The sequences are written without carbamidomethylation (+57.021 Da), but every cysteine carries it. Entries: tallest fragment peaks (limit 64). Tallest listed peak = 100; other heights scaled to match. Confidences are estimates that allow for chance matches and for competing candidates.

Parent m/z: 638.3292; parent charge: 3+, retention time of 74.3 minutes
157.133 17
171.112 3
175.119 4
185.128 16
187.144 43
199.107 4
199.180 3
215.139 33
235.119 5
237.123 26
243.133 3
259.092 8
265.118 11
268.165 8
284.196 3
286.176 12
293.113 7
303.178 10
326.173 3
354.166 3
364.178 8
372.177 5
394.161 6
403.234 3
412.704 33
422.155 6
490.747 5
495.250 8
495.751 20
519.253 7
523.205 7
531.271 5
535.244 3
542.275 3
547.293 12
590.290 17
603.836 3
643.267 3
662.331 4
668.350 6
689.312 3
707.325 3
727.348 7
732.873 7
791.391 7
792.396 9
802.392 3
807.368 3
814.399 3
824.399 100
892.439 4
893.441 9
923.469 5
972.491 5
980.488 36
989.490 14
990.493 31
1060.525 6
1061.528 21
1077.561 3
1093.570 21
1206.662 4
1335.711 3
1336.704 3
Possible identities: {"LATYEEILGVPHASEQR": "99%"}
Calculated monoisotopic mass: 1911.9690 Da
Bond coverage: 14 of 16
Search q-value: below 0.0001
Protein match: NBAS subunit of NRZ tethering complex (NBAS, A2RRP1)
Observed mass: 1911.966 Da
Residues the ladder does not order: L1-A2, S14-E15
Fragment matches: 824.399 is y7; 980.488 is y9; 412.704 is y7++; 237.123 is int(TY-CO); 1093.570 is y10; 590.290 is y5; 157.133 is a2; 185.128 is b2; 286.176 is b3; 547.293 is y10++; 265.118 is int(TY); 303.178 is y2; 364.178 is y6++; 259.092 is int(EE); 268.165 is b3-H2O; 293.113 is int(YE); 523.205 is int(TYEE); 519.253 is y4; 727.348 is y6; 732.873 is y13++; 422.155 is int(YEE); 394.161 is int(TYE); 668.350 is y12++; 235.119 is int(PH); 372.177 is int(EEI); 923.469 is y8; 490.747 is y9++; 972.491 is b9-H2O; 1206.662 is y11; 175.119 is y1; 171.112 is int(LG); 807.368 is y7-NH3; 707.325 is b6; 284.196 is int(ILG); 814.399 is y14++; 603.836 is y11++; 1336.704 is y12 isotope; 243.133 is int(EI); 802.392 is b7-H2O; 689.312 is b6-H2O; 1335.711 is y12; 354.166 is int(EEI-H2O)
Apparently also in the isolation window: TLAPTWEELSK (2+, m/z 637.83): 215.139 is b2; 791.391 is y6; 892.439 is y7; 989.490 is y8; 1060.525 is y9

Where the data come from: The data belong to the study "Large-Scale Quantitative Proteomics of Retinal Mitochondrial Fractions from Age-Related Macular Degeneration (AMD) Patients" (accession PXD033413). Sample species: Homo sapiens. Sample details: material: retinal pigment epithelium, organelle-enriched fraction; clinical group: early AMD (Minnesota Grading System stage 2). Proteolytic enzyme: trypsin. MS instrument: Orbitrap Fusion Lumos.